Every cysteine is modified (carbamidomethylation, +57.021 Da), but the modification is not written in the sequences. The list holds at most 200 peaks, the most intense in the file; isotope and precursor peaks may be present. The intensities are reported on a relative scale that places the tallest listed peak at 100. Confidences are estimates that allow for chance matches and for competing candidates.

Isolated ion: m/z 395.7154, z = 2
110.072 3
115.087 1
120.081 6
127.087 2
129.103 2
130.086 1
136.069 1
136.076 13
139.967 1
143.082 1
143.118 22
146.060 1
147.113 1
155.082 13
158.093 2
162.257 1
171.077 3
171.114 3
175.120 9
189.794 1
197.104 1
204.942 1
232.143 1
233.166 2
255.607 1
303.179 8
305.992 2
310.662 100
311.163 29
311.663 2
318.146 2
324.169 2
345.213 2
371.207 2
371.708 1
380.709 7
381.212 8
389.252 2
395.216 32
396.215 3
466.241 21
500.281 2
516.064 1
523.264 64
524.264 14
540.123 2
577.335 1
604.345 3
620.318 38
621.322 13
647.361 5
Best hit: GLPGYAGR
Probability correct: 0.99
Lower-ranked matches: none in contention
Modifications: none
Molecular formula: C35H55N11O10
Bonds covered: 6 of 7
Source protein: Macrophage scavenger receptor types I and II (MSR1, P21757)
Taxon: Homo sapiens
Neutral mass: 789.416 Da
Order taken from the database: G1-L2
Peak assignments: y1 at 175.120; y2 at 232.143; y3 at 303.179; y4 at 466.241; y5 at 523.264; y6 at 620.318; y6++ at 310.662; b2 at 171.114; y1-NH3 at 158.093; a2 at 143.118; internal PG-CO at 127.087; internal PG at 155.082; internal PGY at 318.146; immonium Y at 136.076; y6++ 13C at 311.163; y6++ 13C2 at 311.663; y5 13C at 524.264; y6 13C at 621.322

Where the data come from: The analysed material came from Homo sapiens. Proteins were cut into peptides with trypsin. The fragmentation method was HCD.